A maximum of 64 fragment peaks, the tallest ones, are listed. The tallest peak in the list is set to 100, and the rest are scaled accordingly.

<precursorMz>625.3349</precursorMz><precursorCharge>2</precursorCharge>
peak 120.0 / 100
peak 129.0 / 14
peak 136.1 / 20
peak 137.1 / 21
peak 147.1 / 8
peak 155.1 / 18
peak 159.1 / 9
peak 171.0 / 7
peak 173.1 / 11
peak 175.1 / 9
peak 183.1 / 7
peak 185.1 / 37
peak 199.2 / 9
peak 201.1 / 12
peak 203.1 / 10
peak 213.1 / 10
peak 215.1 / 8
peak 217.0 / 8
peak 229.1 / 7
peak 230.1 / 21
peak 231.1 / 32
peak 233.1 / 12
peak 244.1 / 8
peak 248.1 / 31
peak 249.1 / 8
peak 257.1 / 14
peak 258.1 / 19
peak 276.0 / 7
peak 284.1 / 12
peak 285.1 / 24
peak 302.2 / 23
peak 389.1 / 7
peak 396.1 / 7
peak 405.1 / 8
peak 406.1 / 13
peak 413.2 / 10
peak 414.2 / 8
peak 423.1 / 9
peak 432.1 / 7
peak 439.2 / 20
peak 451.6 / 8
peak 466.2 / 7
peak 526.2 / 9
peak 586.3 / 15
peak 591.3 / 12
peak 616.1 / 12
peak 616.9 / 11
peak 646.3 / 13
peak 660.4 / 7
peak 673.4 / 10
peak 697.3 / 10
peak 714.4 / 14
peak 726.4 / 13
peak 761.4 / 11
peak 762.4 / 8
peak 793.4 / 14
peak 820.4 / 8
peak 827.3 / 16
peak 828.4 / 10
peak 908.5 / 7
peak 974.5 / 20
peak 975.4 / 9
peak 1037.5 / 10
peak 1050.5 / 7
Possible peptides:
* QFFLQFHFK(+8) (near certain)
Mods: a heavy SILAC label on K9
Chemical formula: C58[13C]6H84N12[15N]2O12
Precursor error: +1.4 ppm
Matched intensity: 48%
Backbone bonds with an ion: 7 of 8
From protein: Splicing factor 3A subunit 2 (SF3A2, Q15428)
Position in protein: 205-213
Organism: Homo sapiens
Ions assigned:
m/z 120.0: imm F
m/z 248.1: a2
m/z 285.1: y2-NH3
m/z 302.2: y2
m/z 137.1: y1-H2O
m/z 439.2: y3
m/z 974.5: y7
m/z 258.1: b2-H2O
m/z 155.1: y1
m/z 827.3: y6
m/z 586.3: y4
m/z 793.4: b6-H2O
m/z 714.4: y5
m/z 406.1: b3-NH3
m/z 646.3: b5-H2O
m/z 284.1: y2-H2O
m/z 697.3: y5-NH3
m/z 828.4: y6 13C
m/z 975.4: y7 13C
m/z 423.1: b3
m/z 405.1: b3-H2O
m/z 276.0: b2

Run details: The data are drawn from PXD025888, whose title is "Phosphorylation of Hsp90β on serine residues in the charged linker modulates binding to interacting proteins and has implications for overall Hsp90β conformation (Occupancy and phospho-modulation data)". Species sampled: Homo sapiens. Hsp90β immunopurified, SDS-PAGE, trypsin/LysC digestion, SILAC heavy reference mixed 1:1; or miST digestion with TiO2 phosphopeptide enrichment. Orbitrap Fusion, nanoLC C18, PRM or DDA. The spectra were recorded on Orbitrap Fusion. Fragment m/z values are accurate only to about 0.5.